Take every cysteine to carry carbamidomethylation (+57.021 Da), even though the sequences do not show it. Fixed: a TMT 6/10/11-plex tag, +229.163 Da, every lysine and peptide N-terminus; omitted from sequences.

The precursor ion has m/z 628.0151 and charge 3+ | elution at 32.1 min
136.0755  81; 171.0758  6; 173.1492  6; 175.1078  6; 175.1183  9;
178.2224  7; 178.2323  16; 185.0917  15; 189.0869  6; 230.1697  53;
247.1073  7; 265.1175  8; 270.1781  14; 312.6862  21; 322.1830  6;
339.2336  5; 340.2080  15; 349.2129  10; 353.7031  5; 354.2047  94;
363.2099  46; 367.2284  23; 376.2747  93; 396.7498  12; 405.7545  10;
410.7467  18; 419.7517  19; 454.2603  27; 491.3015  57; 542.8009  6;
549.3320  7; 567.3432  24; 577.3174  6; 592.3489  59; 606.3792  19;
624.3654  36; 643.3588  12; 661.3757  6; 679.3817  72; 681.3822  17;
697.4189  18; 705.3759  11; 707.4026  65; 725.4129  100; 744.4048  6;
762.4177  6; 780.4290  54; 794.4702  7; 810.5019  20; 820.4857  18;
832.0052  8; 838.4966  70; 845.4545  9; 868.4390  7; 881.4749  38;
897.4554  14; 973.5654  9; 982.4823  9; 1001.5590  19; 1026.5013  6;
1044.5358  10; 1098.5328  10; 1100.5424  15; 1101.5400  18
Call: HSLGTLYTTSTDK - near certain
Modifications: only the fixed ones; Chemical formula: C77[13C]8H138N18[15N]2O27; Theoretical neutral mass: 1881.0249 Da; Precursor mass error: -0.8 ppm; Bond coverage: 12 of 12; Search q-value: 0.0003; From protein: F-box/WD repeat-containing protein 9 (Fbxw9, A6IY33); Protein positions: 408-420; Precursor neutral mass: 1881.023 Da; Stretches of unproven order: none
Annotated peaks:
* 136.0755 = Imm-Y
* 171.0758 = int(TS-H2O)
* 189.0869 = int(TS)
* 230.1697 = cleaved tag
* 247.1073 = int(YT-H2O)
* 265.1175 = int(YT)
* 312.6862 = b4++
* 339.2336 = a1
* 354.2047 = b5-H2O++
* 363.2099 = b5++
* 367.2284 = b1
* 376.2747 = y1
* 410.7467 = b6-H2O++
* 419.7517 = b6++
* 454.2603 = b2
* 491.3015 = y2
* 542.8009 = b8-H2O++
* 549.3320 = b3-H2O
* 567.3432 = b3
* 592.3489 = y3
* 624.3654 = b4
* 661.3757 = y4-H2O
* 679.3817 = y4
* 697.4189 = a5
* 707.4026 = b5-H2O
* 725.4129 = b5
* 762.4177 = y5-H2O
* 780.4290 = y5
* 810.5019 = a6
* 820.4857 = b6-H2O
* 838.4966 = b6
* 881.4749 = y6
* 973.5654 = a7
* 1001.5590 = b7
* 1044.5358 = y7

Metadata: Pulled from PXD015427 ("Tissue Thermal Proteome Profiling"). Source organism: Rattus norvegicus. Heated tissue or blood lysates processed with modified SP3, trypsin digestion, TMT10 labelling; shotgun LC-MS/MS on Q Exactive and Orbitrap Fusion Lumos. The peptides come from proteins digested with trypsin. Spectra were acquired by HCD fragmentation.